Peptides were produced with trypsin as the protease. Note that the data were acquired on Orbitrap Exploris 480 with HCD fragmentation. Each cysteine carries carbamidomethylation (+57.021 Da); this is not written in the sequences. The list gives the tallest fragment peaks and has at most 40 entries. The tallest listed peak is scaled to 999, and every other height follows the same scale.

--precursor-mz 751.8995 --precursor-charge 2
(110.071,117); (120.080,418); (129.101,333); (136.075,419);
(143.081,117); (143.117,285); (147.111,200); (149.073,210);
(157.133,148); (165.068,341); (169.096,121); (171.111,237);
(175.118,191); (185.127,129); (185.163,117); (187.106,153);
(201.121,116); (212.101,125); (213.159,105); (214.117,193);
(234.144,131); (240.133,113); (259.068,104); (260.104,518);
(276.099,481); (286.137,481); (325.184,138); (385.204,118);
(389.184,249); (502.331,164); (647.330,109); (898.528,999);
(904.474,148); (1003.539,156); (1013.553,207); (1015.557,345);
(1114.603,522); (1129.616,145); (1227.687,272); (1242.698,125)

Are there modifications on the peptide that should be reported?
Yes, the peptide bears oxidation on M1.

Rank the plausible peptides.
{"M(+15.99)QITDPIADLLTR": "99%"}

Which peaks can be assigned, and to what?
898.528 y8, 1114.603 y10, 276.099 b2, 1227.687 y11, 389.184 b3, 1013.553 y9, 175.118 y1, 502.331 y4, 325.184 b3-CH4SO, 212.101 b2-CH4SO

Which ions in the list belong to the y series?
y1, y4, y8, y9, y10 and y11.

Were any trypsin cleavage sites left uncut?
Missed sites: 0.

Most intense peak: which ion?
At m/z 898.528 the ion is y8, which denotes the last 8 residues (PIADLLTR), charge 1+.

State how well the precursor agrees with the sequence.
Calc. m/z 751.8978, error +2.3 ppm.